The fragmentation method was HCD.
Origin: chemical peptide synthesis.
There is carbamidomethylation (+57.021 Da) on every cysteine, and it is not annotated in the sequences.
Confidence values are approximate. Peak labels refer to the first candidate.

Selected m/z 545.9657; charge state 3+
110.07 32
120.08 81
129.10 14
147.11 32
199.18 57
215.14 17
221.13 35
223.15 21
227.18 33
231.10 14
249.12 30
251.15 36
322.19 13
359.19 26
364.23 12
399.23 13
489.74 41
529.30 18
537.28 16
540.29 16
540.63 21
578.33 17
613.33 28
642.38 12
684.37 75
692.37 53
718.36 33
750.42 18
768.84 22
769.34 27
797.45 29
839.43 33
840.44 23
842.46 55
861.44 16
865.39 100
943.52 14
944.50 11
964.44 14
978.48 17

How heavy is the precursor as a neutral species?
Using (m/z − 1.00728) × 3, the mass is 1634.875 Da.

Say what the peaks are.
147.11 y1; 613.33 y5; 684.37 y6; 797.45 y7; 399.23 y7^2; 944.50 y8; 251.15 b2; 364.23 b3; 578.33 b5; 692.37 b6; 839.43 b7; 129.10 y1-H2O; 223.15 a2; 540.29 prec-NH3^3; 199.18 internal-LI-CO; 227.18 internal-LI; 322.19 internal-LAH; 110.07 immonium H; 120.08 immonium F

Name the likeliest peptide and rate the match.
#1 HLIVDNFLAHESLK - 99%

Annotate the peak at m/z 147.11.
Peak m/z 147.11 -> y1: the last residue (K), charge 1+.

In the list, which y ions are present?
y1, y5, y6, y7 and y8.

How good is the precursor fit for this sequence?
Calc. m/z 545.9666, error -1.7 ppm.